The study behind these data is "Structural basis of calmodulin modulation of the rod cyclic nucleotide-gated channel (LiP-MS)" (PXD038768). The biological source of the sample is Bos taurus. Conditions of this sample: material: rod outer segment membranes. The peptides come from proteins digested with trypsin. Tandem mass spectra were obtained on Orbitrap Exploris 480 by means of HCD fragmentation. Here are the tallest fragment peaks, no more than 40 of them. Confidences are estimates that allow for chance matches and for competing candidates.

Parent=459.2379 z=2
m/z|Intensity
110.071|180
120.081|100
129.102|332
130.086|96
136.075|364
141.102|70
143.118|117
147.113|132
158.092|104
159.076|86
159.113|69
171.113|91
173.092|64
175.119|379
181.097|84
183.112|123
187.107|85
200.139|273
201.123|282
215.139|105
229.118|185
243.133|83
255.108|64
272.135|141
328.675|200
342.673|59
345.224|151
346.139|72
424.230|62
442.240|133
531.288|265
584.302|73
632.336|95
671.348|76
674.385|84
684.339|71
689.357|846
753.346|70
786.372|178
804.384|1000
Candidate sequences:
* IDGTGEGLR (secure)
Modified residues: none; Molecular formula: C37H64N12O15; Calculated mass: 916.4614 Da; Bond coverage: 6 of 8; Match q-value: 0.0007; Precursor neutral mass: 916.461 Da; Peptide ends: one end was not made by the enzyme
Interpreted peaks: {"y1": 175.119, "y3": 345.224, "y5": 531.288, "y6": 632.336, "y7": 689.357, "y8": 804.384, "b2": 229.118, "y1-NH3": 158.092, "y7-H2O": 671.348, "y8-H2O": 786.372, "a2": 201.123, "internal-GL-CO": 143.118, "internal-GT": 159.076, "internal-GL": 171.113}